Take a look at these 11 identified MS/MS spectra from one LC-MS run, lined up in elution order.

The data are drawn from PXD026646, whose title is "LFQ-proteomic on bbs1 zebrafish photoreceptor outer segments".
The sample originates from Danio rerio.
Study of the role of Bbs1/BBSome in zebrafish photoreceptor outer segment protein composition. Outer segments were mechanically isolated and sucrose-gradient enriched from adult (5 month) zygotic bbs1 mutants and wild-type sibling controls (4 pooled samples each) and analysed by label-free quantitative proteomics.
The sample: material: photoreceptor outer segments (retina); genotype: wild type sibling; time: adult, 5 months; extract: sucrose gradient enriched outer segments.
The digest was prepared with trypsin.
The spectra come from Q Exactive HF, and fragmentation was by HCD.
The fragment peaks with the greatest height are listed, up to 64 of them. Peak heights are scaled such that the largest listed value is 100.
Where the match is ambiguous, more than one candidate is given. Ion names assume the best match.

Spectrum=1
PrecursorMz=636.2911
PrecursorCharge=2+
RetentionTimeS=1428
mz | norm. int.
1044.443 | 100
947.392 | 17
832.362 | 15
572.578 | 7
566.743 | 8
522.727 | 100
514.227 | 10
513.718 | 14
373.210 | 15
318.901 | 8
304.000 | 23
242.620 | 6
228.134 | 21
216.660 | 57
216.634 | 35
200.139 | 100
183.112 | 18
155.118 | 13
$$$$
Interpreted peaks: 373.21 y3; 832.36 y7; 947.39 y8; 1044.44 y9; 522.73 y9 2+; 228.13 b2; 513.72 y9-H2O 2+; 200.14 a2
Peptide call: NLPDDENTPEK - 0.90
Formula: C52H82N14O23
Precursor mass error: -0.1 ppm
Precursor neutral mass: 1270.568 Da

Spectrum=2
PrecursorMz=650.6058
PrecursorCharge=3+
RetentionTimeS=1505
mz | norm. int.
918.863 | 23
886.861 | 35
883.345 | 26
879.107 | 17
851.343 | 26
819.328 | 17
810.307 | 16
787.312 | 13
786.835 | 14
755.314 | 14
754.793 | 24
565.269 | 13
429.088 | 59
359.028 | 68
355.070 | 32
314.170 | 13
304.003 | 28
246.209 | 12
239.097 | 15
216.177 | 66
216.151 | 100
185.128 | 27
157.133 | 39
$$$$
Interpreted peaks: 754.79 y12 2+; 883.35 y14 2+; 918.86 y15 2+; 185.13 b2; 314.17 b3; 810.31 y13-NH3 2+; 851.34 y14-CH4SO 2+; 886.86 y15-CH4SO 2+; 157.13 a2
Peptide call: LAEQAERYDDM[+15.9949]ASC[+57.0215]M[+15.9949]K - 0.90
Formula: C77H124N22O31S3
Precursor mass error: -0.5 ppm
Protein: 14-3-3 protein theta (ywhaqb, Q803M8)
Location: 12-27
Precursor neutral mass: 1948.796 Da

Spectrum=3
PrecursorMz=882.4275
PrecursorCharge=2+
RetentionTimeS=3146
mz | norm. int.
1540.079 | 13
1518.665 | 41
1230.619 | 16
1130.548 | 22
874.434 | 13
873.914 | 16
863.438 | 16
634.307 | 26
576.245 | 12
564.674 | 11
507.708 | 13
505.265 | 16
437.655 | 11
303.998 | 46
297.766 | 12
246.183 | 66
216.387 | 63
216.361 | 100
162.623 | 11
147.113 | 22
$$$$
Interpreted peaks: 147.11 y1; 246.18 y2; 505.27 y5; 634.31 y6; 1130.55 b10; 1518.67 b14; 873.91 prec-NH3 2+
Peptide call: LGLMRDDTIDEGSDVK - 0.90
Formula: C72H122N20O29S
Precursor mass error: -0.2 ppm
Protein: Cytochrome b-c1 complex subunit 7 (uqcrb, Q4VBV1)
Location: 30-45
Precursor neutral mass: 1762.840 Da

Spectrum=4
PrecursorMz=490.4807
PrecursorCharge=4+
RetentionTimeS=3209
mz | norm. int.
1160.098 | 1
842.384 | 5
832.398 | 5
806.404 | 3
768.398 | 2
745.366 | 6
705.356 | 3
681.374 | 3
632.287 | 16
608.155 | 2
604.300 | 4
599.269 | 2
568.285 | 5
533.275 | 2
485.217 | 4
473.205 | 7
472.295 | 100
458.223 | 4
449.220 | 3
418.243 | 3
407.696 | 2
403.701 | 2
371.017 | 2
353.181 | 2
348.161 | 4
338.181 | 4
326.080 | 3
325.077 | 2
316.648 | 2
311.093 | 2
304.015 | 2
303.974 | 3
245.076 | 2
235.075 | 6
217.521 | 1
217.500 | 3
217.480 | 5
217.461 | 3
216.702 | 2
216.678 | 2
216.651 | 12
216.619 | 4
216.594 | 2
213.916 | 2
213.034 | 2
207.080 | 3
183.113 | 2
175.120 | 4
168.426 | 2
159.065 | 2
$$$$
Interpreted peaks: 418.24 y3; 533.28 y4; 604.30 y5; 705.36 y6; 353.18 y6 2+; 806.40 y7; 403.70 y7 2+; 599.27 y10 2+; 842.38 y14 2+
Peptide call: FKLDEEFDETTADDRK - 0.90
Formula: C84H127N21O33
Precursor mass error: +1.6 ppm
Protein: Adipocyte fatty acid-binding protein (fabp4b, Q503X5)
Location: 66-81
Precursor neutral mass: 1957.894 Da

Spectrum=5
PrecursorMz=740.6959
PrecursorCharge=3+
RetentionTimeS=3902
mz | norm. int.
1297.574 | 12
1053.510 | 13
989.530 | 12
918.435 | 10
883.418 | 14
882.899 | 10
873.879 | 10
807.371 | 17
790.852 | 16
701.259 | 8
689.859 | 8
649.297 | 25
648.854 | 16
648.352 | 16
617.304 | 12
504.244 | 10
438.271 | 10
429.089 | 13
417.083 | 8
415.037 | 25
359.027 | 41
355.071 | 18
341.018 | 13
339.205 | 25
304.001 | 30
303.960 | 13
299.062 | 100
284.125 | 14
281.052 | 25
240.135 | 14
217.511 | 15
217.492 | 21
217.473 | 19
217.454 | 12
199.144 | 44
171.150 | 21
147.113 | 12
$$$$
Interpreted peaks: 147.11 y1; 504.24 y4; 807.37 y7; 1053.51 y9; 1297.57 y11; 649.30 y11 2+; 790.85 y14 2+; 882.90 y16 2+; 918.44 y17 2+; 199.14 b2; 617.30 y11-CH4SO 2+; 873.88 y16-H2O 2+; 438.27 b5-H2O; 171.15 a2; 284.13 internal PDA
Peptide call: VVVSAPSPDAPM[+15.9949]FVM[+15.9949]GVNQDK - 0.90
Formula: C96H154N24O32S2
Precursor mass error: +2.5 ppm
Protein: Glyceraldehyde-3-phosphate dehydrogenase 2 (gapdh-2, Q5MJ86)
Location: 118-138
Precursor neutral mass: 2219.066 Da

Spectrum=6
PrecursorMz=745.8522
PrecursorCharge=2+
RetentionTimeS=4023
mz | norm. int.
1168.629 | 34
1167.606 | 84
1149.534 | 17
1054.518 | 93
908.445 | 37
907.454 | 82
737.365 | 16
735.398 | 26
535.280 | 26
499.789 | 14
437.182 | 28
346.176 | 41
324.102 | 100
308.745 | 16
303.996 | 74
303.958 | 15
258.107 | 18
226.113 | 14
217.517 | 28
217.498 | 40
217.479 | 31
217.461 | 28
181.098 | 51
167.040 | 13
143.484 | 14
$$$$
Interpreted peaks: 535.28 y5; 735.40 y7; 907.45 y9; 1054.52 y10; 1167.61 y11; 324.10 b2; 437.18 b3
Peptide call: YC[+57.0215]LFGDTVTTASR - 0.90
Formula: C64H99N17O22S
Precursor mass error: +1.8 ppm
Protein: Retinal guanylyl cyclase 2 isoform X1 (gc2, A0AC58FXA4)
Location: 1000-1012
Precursor neutral mass: 1489.690 Da

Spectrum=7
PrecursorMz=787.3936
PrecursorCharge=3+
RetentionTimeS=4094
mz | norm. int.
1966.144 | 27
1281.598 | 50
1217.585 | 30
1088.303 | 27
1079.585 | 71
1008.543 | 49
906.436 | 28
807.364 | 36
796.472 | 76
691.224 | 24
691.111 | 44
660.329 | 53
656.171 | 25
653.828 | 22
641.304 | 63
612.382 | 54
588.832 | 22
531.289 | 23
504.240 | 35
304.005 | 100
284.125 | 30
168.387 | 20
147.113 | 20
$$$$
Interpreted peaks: 147.11 y1; 504.24 y4; 660.33 y6; 807.36 y7; 906.44 y8; 1281.60 y11; 641.30 y11 2+; 612.38 b6; 796.47 b8; 1008.54 b10; 1079.59 b11; 588.83 b12 2+; 531.29 b11-H2O 2+; 284.13 internal PDA
Peptide call: RVVVSAPSPDAPMFVM[+15.9949]GVNQDK - 0.90
Formula: C102H166N28O32S2
Precursor mass error: -3.2 ppm
Protein: Glyceraldehyde-3-phosphate dehydrogenase 2 (gapdh-2, Q5MJ86)
Location: 117-138
Precursor neutral mass: 2359.159 Da

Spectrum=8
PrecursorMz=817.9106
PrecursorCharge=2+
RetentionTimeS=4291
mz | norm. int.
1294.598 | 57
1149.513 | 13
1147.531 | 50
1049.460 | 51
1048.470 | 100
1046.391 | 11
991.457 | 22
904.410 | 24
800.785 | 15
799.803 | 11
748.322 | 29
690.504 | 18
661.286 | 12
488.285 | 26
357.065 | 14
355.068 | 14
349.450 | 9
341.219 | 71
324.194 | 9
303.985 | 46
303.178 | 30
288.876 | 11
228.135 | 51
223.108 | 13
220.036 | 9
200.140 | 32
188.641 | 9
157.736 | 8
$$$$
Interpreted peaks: 303.18 y3; 661.29 y7; 748.32 y8; 904.41 y10; 991.46 y11; 1048.47 y12; 1147.53 y13; 1294.60 y14; 228.14 b2; 341.22 b3; 488.29 b4; 324.19 b3-NH3; 200.14 a2
Peptide call: NLLFVGSGVSGGEDGAR - 0.99
Formula: C69H111N21O25
Precursor mass error: +0.4 ppm
Protein: 6-phosphogluconate dehydrogenase, decarboxylating (pgd, F1Q883)
Location: 148-164
Precursor neutral mass: 1633.807 Da

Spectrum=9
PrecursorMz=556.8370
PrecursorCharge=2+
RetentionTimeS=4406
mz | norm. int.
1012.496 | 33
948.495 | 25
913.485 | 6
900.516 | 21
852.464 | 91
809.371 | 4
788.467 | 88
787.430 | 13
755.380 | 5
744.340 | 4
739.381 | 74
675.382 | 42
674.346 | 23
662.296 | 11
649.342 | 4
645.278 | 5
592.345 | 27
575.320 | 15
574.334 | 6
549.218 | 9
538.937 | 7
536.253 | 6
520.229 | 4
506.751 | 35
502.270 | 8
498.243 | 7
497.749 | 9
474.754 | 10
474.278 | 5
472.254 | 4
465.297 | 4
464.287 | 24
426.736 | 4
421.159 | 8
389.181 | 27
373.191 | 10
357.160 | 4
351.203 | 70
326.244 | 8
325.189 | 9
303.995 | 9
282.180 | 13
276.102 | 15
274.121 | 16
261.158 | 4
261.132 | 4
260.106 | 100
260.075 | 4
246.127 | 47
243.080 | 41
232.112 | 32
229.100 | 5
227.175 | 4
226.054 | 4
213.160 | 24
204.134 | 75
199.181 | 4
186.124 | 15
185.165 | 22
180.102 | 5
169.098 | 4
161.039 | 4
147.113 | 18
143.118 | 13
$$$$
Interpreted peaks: 147.11 y1; 204.13 y2; 674.35 y7; 787.43 y8; 900.52 y9; 213.16 b2; 326.24 b3; 186.12 y2-H2O; 185.17 a2
Peptide call: IVLLGLDNAGK - 0.99
Formula: C50H89N13O15
Precursor mass error: -0.6 ppm
Protein: ADP-ribosylation factor-like protein 3 (arl3l1, Q6PC92)
Location: 25-35
Precursor neutral mass: 1111.659 Da
Probable second peptide in the scan: VC[+57.0215]IM[+15.9949]QLFGK (2+), giving 260.11 b2; 351.20 y3; 373.19 b3; 464.29 y4; 520.23 b4; 592.35 y5; 739.38 y6; 852.46 y7; 1012.50 y8

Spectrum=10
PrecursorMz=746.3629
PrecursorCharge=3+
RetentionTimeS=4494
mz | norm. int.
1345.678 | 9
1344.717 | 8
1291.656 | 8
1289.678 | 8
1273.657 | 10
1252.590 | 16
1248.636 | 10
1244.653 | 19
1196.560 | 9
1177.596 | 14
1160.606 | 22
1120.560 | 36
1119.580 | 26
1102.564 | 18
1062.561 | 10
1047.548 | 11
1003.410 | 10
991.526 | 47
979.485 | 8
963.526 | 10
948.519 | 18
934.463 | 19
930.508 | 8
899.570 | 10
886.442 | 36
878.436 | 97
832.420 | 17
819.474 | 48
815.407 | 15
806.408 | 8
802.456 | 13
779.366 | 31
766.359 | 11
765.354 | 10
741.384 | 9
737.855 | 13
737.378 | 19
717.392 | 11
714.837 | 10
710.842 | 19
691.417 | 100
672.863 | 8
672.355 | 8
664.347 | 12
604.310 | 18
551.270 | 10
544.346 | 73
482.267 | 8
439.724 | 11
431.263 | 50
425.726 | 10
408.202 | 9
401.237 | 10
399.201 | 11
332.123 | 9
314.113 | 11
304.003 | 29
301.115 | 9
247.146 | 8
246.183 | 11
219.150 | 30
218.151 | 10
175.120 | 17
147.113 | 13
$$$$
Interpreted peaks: 175.12 y1; 604.31 y5; 717.39 y6; 832.42 y7; 979.49 y8; 1252.59 y11; 815.41 b9; 408.20 b9 2+; 886.44 b10; 399.20 b9-H2O 2+
Peptide call: RGTGGVDTAAVGDTFDISNLDR - 0.90
Formula: C92H149N29O36
Precursor mass error: -2.3 ppm
Precursor neutral mass: 2236.067 Da

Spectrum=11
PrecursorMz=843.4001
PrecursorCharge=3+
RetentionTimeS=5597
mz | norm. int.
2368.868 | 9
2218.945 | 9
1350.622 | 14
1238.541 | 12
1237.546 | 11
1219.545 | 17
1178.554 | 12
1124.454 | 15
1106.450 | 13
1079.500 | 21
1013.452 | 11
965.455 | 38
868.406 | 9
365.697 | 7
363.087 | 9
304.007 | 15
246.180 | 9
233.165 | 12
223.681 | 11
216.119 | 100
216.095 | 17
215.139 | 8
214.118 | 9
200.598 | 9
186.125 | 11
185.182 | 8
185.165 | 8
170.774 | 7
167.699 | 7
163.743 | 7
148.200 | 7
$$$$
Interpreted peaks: 246.18 y2; 868.41 y7; 965.46 y8; 1079.50 y9; 1124.45 b9; 1237.55 b10; 1350.62 b11; 1106.45 b9-H2O; 1238.54 b10 isotope
Peptide call: DDEYSHLYTLIVNPDNTYEVK - 0.90
Formula: C113H166N26O40
Precursor mass error: +1.2 ppm
Protein: Calreticulin (calr, F1Q8W8)
Location: 166-186
Precursor neutral mass: 2527.178 Da